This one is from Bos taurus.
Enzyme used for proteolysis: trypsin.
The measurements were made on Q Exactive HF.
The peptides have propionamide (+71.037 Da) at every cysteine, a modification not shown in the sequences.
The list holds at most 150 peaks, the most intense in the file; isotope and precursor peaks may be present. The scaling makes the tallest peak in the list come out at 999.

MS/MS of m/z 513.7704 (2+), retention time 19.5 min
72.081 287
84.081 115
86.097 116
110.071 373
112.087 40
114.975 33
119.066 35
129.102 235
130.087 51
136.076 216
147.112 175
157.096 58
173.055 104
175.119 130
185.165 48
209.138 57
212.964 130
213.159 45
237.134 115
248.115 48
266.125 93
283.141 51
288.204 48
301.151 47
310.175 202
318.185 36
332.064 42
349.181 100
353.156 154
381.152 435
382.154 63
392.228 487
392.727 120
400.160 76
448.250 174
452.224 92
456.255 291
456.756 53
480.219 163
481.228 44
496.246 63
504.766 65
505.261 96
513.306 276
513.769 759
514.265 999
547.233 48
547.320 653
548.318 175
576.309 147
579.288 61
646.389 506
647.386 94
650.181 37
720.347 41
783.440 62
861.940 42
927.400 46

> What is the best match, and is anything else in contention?
1. DGAHVVVSSR	near certain, 99%

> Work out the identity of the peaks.
72.081 imm. V
110.071 imm. H
112.087 imm. R-NH3
173.055 b2
175.119 y1
209.138 internal-HV-CO
237.134 internal-HV
266.125 internal-GAH
349.181 y3
353.156 a4
381.152 b4
382.154 b4 13C
392.228 y7++
392.727 y7++ 13C
448.250 y4
452.224 a5
456.255 y9++
456.756 y9++ 13C
480.219 b5
504.766 p-H2O++
505.261 p-NH3++
513.769 p++
547.320 y5
548.318 y5 13C
579.288 b6
646.389 y6
647.386 y6 13C
783.440 y7

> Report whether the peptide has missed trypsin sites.
Count: 0.

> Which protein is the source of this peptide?
Dehydrogenase/reductase SDR family member 4 (DHRS4, Q8SPU8), residues 56 to 65.